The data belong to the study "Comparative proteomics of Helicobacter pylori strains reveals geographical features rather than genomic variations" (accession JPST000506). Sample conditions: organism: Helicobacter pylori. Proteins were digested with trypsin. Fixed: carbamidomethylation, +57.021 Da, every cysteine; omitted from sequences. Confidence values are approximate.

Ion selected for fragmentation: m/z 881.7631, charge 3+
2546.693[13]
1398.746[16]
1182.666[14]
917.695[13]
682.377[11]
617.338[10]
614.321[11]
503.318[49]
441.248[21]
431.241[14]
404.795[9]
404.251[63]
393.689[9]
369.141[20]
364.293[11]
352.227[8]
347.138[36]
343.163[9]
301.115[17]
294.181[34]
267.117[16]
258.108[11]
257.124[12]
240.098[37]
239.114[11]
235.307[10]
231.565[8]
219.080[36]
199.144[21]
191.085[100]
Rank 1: SMQQEANDIQTNTHDINSIVGSIK
Match confidence: 0.90
Lower-ranked matches: none found
Molecular formula: C108H179N33O42S; Bond coverage: 6 of 23; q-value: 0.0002
Assignments:
2546.693[13] unknown
1398.746[16] unknown
1182.666[14] y11
917.695[13] unknown
682.377[11] unknown
617.338[10] unknown
614.321[11] unknown
503.318[49] y5
441.248[21] unknown
431.241[14] unknown
404.795[9] unknown
404.251[63] y4
393.689[9] unknown
369.141[20] unknown
364.293[11] unknown
352.227[8] y7 2+
347.138[36] b3
343.163[9] internal-NDI
301.115[17] internal-AND
294.181[34] unknown
267.117[16] unknown
258.108[11] internal-QE
257.124[12] internal-QQ
240.098[37] internal-QE-H2O
239.114[11] internal-TH
235.307[10] unknown
231.565[8] unknown
219.080[36] b2
199.144[21] unknown
191.085[100] a2